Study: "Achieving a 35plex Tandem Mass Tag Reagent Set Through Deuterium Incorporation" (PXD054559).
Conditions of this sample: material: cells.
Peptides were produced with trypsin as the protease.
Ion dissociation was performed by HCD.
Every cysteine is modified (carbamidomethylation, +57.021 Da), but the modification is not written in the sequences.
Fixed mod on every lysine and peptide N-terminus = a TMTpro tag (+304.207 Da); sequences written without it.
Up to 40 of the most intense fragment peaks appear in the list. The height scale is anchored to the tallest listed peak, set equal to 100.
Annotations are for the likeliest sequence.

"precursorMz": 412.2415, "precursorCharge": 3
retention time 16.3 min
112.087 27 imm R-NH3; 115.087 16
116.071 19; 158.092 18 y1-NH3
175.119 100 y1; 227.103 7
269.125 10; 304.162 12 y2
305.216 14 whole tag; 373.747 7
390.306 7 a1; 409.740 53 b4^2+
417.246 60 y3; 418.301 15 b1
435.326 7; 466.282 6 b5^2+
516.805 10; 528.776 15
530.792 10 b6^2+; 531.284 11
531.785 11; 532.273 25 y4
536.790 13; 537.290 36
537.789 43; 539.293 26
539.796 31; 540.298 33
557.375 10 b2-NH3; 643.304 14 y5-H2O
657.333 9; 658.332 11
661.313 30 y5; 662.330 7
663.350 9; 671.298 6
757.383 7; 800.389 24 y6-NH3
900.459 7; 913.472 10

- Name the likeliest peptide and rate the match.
  LREDLER 99%

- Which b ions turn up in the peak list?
  b1, b4, b5 and b6.